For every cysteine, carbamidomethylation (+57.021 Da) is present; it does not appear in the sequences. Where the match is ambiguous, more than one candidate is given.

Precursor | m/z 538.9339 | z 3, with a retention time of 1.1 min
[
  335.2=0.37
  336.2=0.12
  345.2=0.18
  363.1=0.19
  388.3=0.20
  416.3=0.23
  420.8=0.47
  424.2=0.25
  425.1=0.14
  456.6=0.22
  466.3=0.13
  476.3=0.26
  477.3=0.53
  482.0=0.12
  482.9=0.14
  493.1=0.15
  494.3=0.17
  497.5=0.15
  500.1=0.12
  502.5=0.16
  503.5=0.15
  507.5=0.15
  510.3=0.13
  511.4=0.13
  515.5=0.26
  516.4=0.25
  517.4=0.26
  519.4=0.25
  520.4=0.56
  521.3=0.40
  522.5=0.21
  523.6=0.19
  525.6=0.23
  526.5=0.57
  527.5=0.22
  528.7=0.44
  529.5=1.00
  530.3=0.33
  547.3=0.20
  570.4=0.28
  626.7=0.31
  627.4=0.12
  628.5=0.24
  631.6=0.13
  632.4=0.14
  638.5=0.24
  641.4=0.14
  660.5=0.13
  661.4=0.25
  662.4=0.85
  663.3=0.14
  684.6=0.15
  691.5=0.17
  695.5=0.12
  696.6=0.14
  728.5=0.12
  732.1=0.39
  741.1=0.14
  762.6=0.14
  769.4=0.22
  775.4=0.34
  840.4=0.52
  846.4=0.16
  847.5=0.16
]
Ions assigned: 363.1 (y3) | 476.3 (y4) | 547.3 (y5) | 662.4 (y6) | 775.4 (y7) | 846.4 (y8) | 769.4 (b8) | 840.4 (b9) | 420.8 (b9(2+)) | 477.3 (b10(2+)) | 570.4 (b12(2+)) | 626.7 (b13(2+)) | 691.5 (b14(2+)) | 345.2 (y3-H2O) | 663.3 (y6 13C)
Suggested sequence: SPNAGVDQALDALESK
ID confidence: 99%
Monoisotopic mass: 1613.7897 Da; Precursor error: -6.1 ppm; Share of listed intensity explained: 30%; Neutral mass: 1613.780 Da; Order taken from the database: S1-Q8, S15-K16

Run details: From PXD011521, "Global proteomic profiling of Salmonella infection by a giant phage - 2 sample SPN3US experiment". Digested with trypsin. MS/MS acquired on LTQ Orbitrap Velos. Fragment masses are of low resolution, good to about 0.5 m/z.